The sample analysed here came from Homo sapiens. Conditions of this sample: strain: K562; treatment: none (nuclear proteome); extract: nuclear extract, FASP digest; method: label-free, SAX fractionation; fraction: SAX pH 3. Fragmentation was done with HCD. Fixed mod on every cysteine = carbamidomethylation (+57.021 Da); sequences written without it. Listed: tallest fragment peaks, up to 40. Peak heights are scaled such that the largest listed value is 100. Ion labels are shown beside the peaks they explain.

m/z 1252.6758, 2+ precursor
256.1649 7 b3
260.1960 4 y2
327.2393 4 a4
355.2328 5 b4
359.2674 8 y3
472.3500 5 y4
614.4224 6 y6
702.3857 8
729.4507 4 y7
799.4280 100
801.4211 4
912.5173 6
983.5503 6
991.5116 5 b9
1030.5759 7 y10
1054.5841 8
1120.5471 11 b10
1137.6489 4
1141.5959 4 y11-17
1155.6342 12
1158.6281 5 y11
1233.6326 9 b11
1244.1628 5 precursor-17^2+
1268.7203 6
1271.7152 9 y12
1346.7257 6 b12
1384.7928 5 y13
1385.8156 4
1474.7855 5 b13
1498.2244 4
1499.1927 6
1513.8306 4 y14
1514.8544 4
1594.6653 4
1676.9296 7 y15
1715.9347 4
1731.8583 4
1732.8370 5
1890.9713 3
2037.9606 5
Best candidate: LAAVTEDKYEILQSVDDAAIVIK, confident, 99%
Calculated monoisotopic mass: 2503.3421 Da
Error: -2.0 ppm
Bond coverage: 13 of 22
Protein: Interleukin enhancer-binding factor 3 (ILF3, Q12906)
Residues: 136-158
Precursor neutral mass: 2503.337 Da